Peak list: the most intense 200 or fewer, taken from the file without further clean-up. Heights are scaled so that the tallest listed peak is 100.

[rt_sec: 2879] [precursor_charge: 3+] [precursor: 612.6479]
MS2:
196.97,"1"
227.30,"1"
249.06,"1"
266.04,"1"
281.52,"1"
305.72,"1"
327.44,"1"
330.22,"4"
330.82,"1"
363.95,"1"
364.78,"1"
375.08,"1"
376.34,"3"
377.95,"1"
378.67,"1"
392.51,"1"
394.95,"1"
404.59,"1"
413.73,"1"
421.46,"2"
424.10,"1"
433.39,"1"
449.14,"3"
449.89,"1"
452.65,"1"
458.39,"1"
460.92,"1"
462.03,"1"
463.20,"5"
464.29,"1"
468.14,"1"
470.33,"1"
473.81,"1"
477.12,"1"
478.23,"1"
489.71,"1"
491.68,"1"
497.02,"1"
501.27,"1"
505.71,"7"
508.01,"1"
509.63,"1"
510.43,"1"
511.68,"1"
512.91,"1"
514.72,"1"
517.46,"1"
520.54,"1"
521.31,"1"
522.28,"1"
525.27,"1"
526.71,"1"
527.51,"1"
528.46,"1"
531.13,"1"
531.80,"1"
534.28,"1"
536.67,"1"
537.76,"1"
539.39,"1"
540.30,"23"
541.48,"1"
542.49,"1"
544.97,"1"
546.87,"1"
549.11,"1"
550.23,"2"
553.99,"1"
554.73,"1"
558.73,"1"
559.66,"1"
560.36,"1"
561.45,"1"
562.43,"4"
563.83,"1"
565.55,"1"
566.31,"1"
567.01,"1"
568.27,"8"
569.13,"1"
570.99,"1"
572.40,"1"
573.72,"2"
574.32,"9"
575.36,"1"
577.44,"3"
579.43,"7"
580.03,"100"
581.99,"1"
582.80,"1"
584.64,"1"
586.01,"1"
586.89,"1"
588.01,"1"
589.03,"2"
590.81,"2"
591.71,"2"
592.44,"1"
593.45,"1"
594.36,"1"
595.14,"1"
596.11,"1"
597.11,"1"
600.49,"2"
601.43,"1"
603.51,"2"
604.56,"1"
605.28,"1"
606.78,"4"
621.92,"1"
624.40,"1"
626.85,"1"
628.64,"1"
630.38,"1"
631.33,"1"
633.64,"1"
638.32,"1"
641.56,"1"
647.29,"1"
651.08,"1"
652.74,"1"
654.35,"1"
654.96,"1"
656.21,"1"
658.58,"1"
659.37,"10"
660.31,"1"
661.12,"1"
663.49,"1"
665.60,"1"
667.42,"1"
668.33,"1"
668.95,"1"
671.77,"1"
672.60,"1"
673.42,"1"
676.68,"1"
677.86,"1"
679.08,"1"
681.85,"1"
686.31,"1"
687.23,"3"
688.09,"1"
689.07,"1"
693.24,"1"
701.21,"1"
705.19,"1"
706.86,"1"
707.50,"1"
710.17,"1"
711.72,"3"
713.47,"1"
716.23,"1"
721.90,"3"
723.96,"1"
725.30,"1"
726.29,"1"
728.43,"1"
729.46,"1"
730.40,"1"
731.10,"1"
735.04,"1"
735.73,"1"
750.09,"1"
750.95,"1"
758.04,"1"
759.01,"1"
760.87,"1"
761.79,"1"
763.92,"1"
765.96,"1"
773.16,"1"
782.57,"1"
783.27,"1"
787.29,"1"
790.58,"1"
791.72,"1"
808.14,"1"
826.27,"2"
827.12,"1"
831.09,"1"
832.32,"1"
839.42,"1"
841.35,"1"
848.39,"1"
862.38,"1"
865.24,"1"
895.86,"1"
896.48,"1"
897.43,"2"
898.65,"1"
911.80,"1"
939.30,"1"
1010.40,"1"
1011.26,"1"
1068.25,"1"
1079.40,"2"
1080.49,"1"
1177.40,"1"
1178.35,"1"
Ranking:
* (+229.16)-GHTEENLS(+79.97)PVSK(+229.16), 0.99
Modified residues: a TMT 6/10/11-plex tag on the N-terminus, phosphorylation on S8 and a TMT 6/10/11-plex tag on K12
Chemical formula: C70[13C]8H129N18[15N]2O28P
Precursor error: -0.7 ppm
Explained intensity: 63%
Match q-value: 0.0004
From protein: Soluble lamin-associated protein of 75 kDa (Fam169a, Q5XG69)
Residues: 505-516
Taxon: Mus musculus
Measured neutral mass: 1834.922 Da
Fragment assignments: 376.34 y1, 463.20 y2, 562.43 y3, 659.37 y4, 330.22 y4++, 449.14 b6++, 505.71 b7++, 687.23 b10++, 1079.40 b8-H3PO4, 540.30 b8-H3PO4++, 589.03 b9-H3PO4++, 721.90 b11-H2O++, 580.03 prec-H3PO4+++, 606.78 prec-H2O+++, 464.29 y2 isotope, 660.31 y4 isotope, 1080.49 b8-H3PO4 isotope

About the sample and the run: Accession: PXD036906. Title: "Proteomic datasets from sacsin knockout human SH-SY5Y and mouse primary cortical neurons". The biological material was derived from Mus musculus. Protein digestion was performed with trypsin. Peptides were fragmented with CID. Fragment m/z values are accurate only to about 0.5.